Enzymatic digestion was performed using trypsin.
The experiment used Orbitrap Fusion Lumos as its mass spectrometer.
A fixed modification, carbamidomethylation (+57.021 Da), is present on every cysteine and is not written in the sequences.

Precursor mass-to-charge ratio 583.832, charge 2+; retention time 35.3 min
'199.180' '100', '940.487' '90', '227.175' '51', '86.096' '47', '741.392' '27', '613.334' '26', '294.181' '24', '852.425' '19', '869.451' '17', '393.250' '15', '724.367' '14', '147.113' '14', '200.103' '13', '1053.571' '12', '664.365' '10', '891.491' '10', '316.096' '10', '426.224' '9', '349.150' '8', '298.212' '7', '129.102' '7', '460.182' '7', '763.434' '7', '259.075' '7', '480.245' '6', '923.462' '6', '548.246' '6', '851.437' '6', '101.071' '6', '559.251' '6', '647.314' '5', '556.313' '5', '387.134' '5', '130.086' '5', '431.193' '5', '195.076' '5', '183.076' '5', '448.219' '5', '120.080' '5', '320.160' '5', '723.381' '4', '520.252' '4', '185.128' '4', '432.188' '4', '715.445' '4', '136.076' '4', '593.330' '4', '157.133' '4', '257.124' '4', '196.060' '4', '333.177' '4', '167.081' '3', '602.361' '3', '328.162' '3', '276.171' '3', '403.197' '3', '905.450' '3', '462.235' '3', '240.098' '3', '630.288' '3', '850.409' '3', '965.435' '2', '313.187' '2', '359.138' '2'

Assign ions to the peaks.
m/z 147.113: y(1)
m/z 294.181: y(2)
m/z 393.250: y(3)
m/z 556.313: y(4)
m/z 613.334: y(5)
m/z 741.392: y(6)
m/z 869.451: y(7)
m/z 940.487: y(8)
m/z 1053.571: y(9)
m/z 227.175: b(2)
m/z 298.212: b(3)
m/z 129.102: y(1)-H2O
m/z 130.086: y(1)-NH3
m/z 276.171: y(2)-H2O
m/z 724.367: y(6)-NH3
m/z 852.425: y(7)-NH3
m/z 923.462: y(8)-NH3
m/z 462.235: y(8)-NH3^2
m/z 199.180: a(2)
m/z 157.133: internal LA-CO
m/z 185.128: internal LA
m/z 200.103: internal AQ
m/z 257.124: internal QQ
m/z 313.187: internal LAQ
m/z 320.160: internal GYV
m/z 328.162: internal AQQ
m/z 349.150: internal QGY
m/z 448.219: internal QGYV
m/z 86.096: Imm-L/I
m/z 101.071: Imm-Q
m/z 120.080: Imm-F
m/z 136.076: Imm-Y

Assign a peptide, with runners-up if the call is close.
LLAQQGYVFK
P(correct): 99%
Likely co-fragmented peptide: EM(ox)GAVALFGEK/2 at m/z 584.29, with y(3) 333.177, y(4) 480.245, y(5) 593.330, y(6) 664.365, y(7) 763.434, y(9) 891.491